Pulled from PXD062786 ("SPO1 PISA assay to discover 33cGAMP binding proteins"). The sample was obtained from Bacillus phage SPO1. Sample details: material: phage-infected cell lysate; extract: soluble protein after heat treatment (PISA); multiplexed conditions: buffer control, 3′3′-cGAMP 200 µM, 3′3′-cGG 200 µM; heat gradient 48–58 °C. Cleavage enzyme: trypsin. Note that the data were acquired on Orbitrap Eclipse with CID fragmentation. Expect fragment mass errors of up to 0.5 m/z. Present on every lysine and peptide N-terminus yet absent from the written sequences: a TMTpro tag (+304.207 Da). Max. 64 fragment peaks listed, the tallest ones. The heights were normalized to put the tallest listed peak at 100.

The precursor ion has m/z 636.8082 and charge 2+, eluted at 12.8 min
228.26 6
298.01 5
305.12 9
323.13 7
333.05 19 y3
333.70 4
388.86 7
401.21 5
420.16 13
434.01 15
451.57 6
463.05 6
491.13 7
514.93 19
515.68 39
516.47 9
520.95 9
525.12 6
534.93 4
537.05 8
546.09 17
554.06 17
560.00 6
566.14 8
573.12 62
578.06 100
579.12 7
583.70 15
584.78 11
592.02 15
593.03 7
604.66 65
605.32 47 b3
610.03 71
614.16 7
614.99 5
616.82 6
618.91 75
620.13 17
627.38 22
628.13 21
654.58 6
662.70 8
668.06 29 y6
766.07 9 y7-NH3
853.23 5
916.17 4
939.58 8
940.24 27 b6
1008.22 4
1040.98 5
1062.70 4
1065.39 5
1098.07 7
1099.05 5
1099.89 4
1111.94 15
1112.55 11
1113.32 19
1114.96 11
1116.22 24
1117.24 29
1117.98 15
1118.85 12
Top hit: ANDGYDASR
Assignment confidence: 0.85
Lower-ranked matches: none found
Theoretical neutral mass: 1271.6067 Da
Intensity explained: 12%
Cleavages seen: 2 of 8
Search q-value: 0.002